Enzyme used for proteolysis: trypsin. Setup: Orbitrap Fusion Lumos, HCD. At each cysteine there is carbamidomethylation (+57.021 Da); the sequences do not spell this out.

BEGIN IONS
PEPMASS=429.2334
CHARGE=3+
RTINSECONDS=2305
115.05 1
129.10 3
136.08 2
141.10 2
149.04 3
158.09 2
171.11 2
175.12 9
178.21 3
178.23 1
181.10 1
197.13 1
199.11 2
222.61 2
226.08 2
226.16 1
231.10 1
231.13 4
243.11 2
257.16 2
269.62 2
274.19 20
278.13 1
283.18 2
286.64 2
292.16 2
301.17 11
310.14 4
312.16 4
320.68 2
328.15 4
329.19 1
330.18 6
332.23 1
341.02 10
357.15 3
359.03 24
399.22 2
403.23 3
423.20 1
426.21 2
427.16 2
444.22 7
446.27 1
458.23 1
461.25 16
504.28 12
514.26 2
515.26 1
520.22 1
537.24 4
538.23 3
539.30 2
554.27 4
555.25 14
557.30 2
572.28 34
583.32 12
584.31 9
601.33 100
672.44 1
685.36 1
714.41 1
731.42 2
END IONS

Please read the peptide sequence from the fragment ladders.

Neutral mass 1284.678 Da (precursor m/z 429.2334, 3+).

y ions: C-terminus first, starting mass water plus a proton (19.018):
y1 175.12: +156.10 = R
y2 274.19: +99.07 = V
y3 403.23: +129.04 = E
y4 504.28: +101.05 = T
y5 601.33: +97.05 = P
y6 714.41: +113.08 = L/I
Taking the last y ion from MH+ leaves 571.28 = an unread stretch

Reading the b ions from the N-terminus, with a proton (1.007) as the start:
b? 330.18: +329.17 = an unread stretch
b? 444.22: +114.04 = N
b? 572.28: +128.06 = Q
b? 685.36: +113.08 = L/I

Result: [329.17 Da]NQLPTEVR, incomplete where a mass is shown. Mass does not tell L from I, so L stands for either.

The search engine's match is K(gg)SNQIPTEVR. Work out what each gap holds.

329.17: K(gg)S, 329.170 by calculation
The whole peptide comes to 1284.679 Da, against 1284.678 measured.

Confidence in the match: 0.99
Assignments: y1-NH3 (158.09), PT-CO internal (171.11), y1 (175.12), PT-H2O internal (181.10), PT internal (199.11), b3++ (222.61), NQ internal (243.11), y2-NH3 (257.16), y2 (274.19), b4-NH3++ (278.13), b4++ (286.64), y5-H2O++ (292.16), y5++ (301.17), PTE-H2O internal (310.14), b2-H2O (312.16), PTE internal (328.15), b2 (330.18), y3 (403.23), b3-H2O (426.21), b3 (444.22), y4 (504.28), b4-H2O (554.27), b4-NH3 (555.25), b4 (572.28), y5-H2O (583.32), y5 (601.33), b5 (685.36), y6 (714.41)